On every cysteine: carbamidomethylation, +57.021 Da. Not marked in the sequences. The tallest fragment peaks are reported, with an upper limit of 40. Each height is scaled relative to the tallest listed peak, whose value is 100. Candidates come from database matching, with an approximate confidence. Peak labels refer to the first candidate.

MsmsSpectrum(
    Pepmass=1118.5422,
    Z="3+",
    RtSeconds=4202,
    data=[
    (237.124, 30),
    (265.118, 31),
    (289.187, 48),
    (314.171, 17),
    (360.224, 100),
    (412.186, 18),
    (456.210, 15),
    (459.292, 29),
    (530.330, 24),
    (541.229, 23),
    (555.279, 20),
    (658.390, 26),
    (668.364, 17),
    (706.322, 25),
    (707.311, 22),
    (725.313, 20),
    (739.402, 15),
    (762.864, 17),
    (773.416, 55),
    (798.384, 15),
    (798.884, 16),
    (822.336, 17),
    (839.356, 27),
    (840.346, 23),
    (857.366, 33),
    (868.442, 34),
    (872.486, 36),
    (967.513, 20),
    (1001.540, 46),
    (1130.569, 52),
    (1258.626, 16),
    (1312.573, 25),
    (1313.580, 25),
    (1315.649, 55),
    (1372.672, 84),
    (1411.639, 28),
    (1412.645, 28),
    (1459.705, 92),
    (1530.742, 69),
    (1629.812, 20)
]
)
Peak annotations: y3 +AAK = 289.187; y4 +A = 360.224; y5 +V = 459.292; y6 +A = 530.330; y7 +Q = 658.390; y8 +D = 773.416; y9 +V = 872.486; y11 +EE = 1130.569; y12 +Q = 1258.626; y13 +G = 1315.649; y14 +G = 1372.672; y15 +S = 1459.705; y16 +A = 1530.742; y17 +V = 1629.812; b2 +TY = 265.118; b3 +F = 412.186; b4 +E = 541.229; b7 +TTN = 857.366; b12 = 1312.573; b13 +V = 1411.639; b6-H2O = 725.313; b7-H2O = 839.356; b7-NH3 = 840.346; a2 = 237.124; LAE internal = 314.171; PATGE internal = 456.210; PATGEV internal = 555.279; b12 iso1 = 1313.580; b13 iso1 = 1412.645
Sequences that fit:
1. TYFETTNPATGEVLAEVASGGQEEVDQAVAAAK 0.99
Molecular formula: C144H225N37O55 | Precursor error: +3.0 ppm | Explained intensity: 81% | Bond coverage: 20 of 32 | From protein: 5-carboxymethyl-2-hydroxymuconate semialdehyde dehydrogenase (hpaE, A0A6L9JJ76) | Location: 17-49 | Precursor neutral mass: 3352.605 Da

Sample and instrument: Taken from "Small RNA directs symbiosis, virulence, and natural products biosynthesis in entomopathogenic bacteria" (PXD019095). Organism: Photorhabdus laumondii. For digestion, trypsin was used. Spectra were acquired on Q Exactive.